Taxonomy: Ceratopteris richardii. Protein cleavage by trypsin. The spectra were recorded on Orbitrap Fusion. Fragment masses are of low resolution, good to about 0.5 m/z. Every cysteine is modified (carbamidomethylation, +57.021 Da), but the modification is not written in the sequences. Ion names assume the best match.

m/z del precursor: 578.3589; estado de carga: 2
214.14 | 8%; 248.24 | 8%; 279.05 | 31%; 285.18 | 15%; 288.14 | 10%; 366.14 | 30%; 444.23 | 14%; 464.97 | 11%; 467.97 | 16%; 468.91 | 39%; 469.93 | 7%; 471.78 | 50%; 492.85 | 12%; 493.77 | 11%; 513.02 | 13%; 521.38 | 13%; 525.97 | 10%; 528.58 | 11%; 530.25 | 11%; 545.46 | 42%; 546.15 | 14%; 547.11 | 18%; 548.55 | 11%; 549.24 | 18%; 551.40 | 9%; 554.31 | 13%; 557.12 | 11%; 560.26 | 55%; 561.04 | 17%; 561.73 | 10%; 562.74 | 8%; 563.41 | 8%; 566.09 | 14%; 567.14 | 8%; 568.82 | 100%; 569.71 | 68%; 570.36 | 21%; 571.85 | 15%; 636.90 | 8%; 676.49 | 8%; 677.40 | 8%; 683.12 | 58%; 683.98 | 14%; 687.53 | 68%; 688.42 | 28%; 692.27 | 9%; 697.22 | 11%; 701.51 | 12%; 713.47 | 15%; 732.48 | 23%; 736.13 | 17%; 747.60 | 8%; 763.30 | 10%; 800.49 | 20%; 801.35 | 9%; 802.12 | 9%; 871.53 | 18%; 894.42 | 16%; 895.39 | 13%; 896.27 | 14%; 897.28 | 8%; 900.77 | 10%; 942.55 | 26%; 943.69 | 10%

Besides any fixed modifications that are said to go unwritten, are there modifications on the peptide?
None.

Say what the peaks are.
{"687.53": "y6", "800.49": "y7", "871.53": "y8", "942.55": "y9", "471.78": "y9^2", "214.14": "b2", "285.18": "b3", "688.42": "y6+i", "801.35": "y7+i", "943.69": "y9+i"}

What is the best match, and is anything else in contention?
VNAALVEALKK 99%

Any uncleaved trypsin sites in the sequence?
Missed after K10; count 1.

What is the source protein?
glutamate-1-semialdehyde 2,1-aminomutase (KP509_05G027400, A0A8T2UPS8), residues 151 to 161; number of other genes with the same peptide: 1.

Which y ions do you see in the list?
y6, y7, y8 and y9.